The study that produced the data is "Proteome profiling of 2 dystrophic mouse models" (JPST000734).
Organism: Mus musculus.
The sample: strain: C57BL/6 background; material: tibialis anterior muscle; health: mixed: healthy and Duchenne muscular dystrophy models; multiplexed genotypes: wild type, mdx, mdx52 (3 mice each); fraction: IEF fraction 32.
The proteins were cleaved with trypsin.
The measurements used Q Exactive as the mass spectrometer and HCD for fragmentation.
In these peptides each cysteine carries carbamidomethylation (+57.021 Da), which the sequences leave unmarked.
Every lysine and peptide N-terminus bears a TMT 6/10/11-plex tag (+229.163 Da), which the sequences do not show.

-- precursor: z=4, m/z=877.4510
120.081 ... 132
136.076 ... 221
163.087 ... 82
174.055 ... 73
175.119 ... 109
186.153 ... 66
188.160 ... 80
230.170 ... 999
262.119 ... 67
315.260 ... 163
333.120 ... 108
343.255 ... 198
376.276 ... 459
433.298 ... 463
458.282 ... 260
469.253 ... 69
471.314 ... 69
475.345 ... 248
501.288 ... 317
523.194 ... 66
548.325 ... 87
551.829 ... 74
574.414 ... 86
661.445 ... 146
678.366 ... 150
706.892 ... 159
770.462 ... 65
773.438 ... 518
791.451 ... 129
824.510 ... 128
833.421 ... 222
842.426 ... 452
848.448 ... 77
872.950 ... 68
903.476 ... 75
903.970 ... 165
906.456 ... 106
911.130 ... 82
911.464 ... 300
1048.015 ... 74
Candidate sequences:
1) IDGYIISYREEDQPADRW(+15.99)TEYSVVK - 70%
2) none of these - 30%
Interpreted peaks:
120.081 ... 132 <?>
136.076 ... 221 <imm. Y>
163.087 ... 82 <?>
174.055 ... 73 <?>
175.119 ... 109 <?>
186.153 ... 66 <?>
188.160 ... 80 <?>
230.170 ... 999 <whole tag>
262.119 ... 67 <?>
315.260 ... 163 <a1>
333.120 ... 108 <?>
343.255 ... 198 <b1>
376.276 ... 459 <y1>
433.298 ... 463 <?>
458.282 ... 260 <b2>
469.253 ... 69 <?>
471.314 ... 69 <?>
475.345 ... 248 <y2>
501.288 ... 317 <?>
523.194 ... 66 <?>
548.325 ... 87 <?>
551.829 ... 74 <?>
574.414 ... 86 <y3>
661.445 ... 146 <y4>
678.366 ... 150 <b4>
706.892 ... 159 <y9²⁺>
770.462 ... 65 <?>
773.438 ... 518 <b5-H2O>
791.451 ... 129 <b5>
824.510 ... 128 <y5>
833.421 ... 222 <b12-H2O²⁺>
842.426 ... 452 <b12²⁺>
848.448 ... 77 <y12²⁺>
872.950 ... 68 <prec-H2O⁴⁺>
903.476 ... 75 <y13-H2O²⁺>
903.970 ... 165 <y13-NH3²⁺>
906.456 ... 106 <b13²⁺>
911.130 ... 82 <?>
911.464 ... 300 <?>
1048.015 ... 74 <b16²⁺>